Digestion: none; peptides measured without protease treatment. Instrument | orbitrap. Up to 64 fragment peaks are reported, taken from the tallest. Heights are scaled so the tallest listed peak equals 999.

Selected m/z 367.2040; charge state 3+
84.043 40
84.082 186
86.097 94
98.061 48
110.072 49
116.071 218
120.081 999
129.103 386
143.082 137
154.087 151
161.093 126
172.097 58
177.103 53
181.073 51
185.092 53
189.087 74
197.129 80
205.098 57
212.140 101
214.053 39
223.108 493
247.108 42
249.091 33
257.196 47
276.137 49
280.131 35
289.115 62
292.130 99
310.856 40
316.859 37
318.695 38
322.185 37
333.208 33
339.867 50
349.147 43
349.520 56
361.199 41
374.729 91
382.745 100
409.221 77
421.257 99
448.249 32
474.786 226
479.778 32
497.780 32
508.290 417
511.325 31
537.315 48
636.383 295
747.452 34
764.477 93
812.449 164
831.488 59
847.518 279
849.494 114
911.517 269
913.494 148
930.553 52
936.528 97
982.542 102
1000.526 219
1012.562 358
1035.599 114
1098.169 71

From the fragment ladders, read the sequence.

The precursor is at m/z 367.2040, its charge is 3+, and its neutral mass is 1098.590 Da.

y ions: C-terminus first, starting mass water plus a proton (19.018):
y 421.257: +402.239 = a gap (residues unknown)
y 508.290: +87.033 = S
y 636.383: +128.093 = K
y 764.477: +128.094 = K
y 911.517: +147.040 = M(+15.99)
y 1012.562: +101.045 = T
Whole peptide (MH+) minus the last y ion: 87.04 = S

Result: STM[Oxidation]KKS<gap 402.239>, incomplete where a mass is shown.

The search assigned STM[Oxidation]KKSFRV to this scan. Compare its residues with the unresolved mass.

- FRV: calculated 402.238, observed 402.239
Whole peptide: calculated 1098.586 Da, measured 1098.590.

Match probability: 0.99
Explained peaks:
120.081 → immonium F
508.290 → y4
1012.562 → y8
636.383 → y5
847.518 → y7-CH4SO
911.517 → y7
84.082 → immonium K-NH3
161.093 → a2
382.745 → y6++
421.257 → y3
764.477 → y6
189.087 → b2
361.199 → parent-H2O+++
318.695 → y5++
747.452 → y6-NH3
497.780 → y8-H2O++